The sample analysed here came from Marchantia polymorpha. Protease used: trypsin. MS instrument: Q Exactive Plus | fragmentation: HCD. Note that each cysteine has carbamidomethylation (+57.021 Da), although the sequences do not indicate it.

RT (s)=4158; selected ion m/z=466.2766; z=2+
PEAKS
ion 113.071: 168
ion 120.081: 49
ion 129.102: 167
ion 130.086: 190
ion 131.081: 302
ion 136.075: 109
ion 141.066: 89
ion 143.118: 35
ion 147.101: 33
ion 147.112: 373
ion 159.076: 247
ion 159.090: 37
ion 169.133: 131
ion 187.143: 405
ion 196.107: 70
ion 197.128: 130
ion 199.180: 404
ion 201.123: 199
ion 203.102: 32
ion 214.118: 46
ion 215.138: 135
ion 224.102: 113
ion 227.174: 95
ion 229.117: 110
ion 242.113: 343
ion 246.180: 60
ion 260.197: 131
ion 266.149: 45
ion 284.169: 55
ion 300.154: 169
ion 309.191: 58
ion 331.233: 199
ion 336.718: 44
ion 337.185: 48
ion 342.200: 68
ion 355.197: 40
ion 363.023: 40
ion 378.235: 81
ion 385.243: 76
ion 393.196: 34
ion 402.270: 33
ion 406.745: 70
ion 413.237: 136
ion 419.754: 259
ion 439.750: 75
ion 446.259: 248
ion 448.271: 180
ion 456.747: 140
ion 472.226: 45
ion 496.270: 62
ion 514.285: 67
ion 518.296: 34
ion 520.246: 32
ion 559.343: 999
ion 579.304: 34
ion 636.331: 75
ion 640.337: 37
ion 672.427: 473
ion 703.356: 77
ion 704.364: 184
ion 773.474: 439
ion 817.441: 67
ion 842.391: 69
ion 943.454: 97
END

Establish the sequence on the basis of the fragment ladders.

With a charge of 2+, the precursor at m/z 466.2766 amounts to 930.539 Da as a neutral molecule.

y ions read from the C-terminal end; the starting point is water plus a proton (19.018):
y1 147.112: +128.094 = K
y2 260.197: +113.085 = L/I
y3 331.233: +71.036 = A
y4 446.259: +115.026 = D
y5 559.343: +113.084 = L/I
y6 672.427: +113.084 = L/I
y7 773.474: +101.047 = T
From the last y ion up to MH+: 158.07 = a mass that would fit A + S, or G + T

Sequence with mass gaps: {158.07}TLLDALK. Read L as L or I.

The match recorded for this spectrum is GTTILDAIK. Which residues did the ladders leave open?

GT accounts for the 158.07 gap (calc. 158.069).
The whole peptide comes to 930.539 Da, against 930.539 measured.

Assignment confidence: 99%
Peaks accounted for:
- 559.34: y5
- 672.43: y6
- 773.47: y7
- 187.14: TI-28 internal
- 199.18: IL-28 internal
- 147.11: y1
- 242.11: b3-18
- 131.08: a2
- 446.26: y4
- 159.08: b2
- 201.12: LD-28 internal
- 331.23: y3
- 130.09: y1-17
- 300.15: LDA internal
- 129.10: y1-18
- 413.24: ILDA internal
- 215.14: TI internal
- 260.20: y2
- 197.13: TI-18 internal
- 229.12: LD internal
- 227.17: IL internal
- 141.07: b2-18
- 378.24: y7-18^2
- 342.20: ILD internal
- 336.72: y6^2
- 355.20: b4-18
- 203.10: TT internal